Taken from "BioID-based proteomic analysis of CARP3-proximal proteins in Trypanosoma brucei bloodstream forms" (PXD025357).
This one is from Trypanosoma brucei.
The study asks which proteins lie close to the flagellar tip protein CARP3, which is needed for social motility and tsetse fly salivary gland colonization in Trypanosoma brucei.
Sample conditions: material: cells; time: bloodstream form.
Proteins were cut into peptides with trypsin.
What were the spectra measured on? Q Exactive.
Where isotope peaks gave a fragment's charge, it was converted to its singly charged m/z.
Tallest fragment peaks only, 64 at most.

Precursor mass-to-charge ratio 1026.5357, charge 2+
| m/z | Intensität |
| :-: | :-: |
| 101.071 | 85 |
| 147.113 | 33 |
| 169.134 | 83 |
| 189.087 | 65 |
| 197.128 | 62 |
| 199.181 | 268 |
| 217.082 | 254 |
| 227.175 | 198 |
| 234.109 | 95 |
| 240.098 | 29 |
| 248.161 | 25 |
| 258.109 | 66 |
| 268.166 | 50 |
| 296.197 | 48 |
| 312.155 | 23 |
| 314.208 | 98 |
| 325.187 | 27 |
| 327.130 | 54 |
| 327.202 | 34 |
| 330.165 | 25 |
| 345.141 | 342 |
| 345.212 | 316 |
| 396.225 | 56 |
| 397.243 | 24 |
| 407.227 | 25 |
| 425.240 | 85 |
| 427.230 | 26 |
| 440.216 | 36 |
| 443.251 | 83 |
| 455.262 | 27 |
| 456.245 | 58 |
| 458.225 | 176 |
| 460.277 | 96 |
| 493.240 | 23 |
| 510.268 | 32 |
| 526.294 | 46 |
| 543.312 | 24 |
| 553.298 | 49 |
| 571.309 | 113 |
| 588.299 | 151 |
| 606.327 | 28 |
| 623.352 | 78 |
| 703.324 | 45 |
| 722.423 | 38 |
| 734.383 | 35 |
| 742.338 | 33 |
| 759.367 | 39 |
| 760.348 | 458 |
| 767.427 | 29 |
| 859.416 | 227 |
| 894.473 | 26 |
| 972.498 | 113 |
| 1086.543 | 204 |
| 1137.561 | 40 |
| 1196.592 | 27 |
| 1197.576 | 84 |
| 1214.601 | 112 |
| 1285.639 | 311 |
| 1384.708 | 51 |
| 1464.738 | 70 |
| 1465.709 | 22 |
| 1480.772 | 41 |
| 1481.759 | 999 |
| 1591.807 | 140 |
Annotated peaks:
immonium Q	101.071
y1	147.113
internal PV-CO	169.134
internal SE-CO	189.087
internal PV	197.128
a2	199.181
internal SE	217.082
b2	227.175
internal EQ-H2O	240.098
y2	248.161
internal EQ	258.109
internal PVA	268.166
b3-H2O	296.197
internal ISE-H2O	312.155
b3	314.208
internal QPV	325.187
internal SEQ-H2O	327.130
y3-H2O	327.202
internal ISE	330.165
internal SEQ	345.141
y3	345.212
internal QPVA	396.225
b4-H2O	425.240
internal AQNL	427.230
b4	443.251
y4-H2O	455.262
y4-NH3	456.245
internal ISEQ	458.225
internal PVAQN	510.268
a5	543.312
b5-H2O	553.298
b5	571.309
y5	588.299
internal PVAQNL	623.352
y6	703.324
y7-H2O	742.338
y7	760.348
b7	767.427
y8	859.416
y9	972.498
y10	1086.543
y11-H2O	1196.592
y11-NH3	1197.576
y11	1214.601
y12	1285.639
y13	1384.708
y14-NH3	1464.738
y14	1481.759
y15-H2O	1591.807
Proposed peptide: LISEQPVAQNLVGDN(+0.98)QPTK
Match confidence: good
PTMs: deamidation on N15 | Formula: C88H146N24O32 | Matched intensity: 91% | From protein: Variant surface glycoprotein MITAT 1.2 (P26332) | Taxon: Trypanosoma brucei | Stretches of unproven order: N15-Q16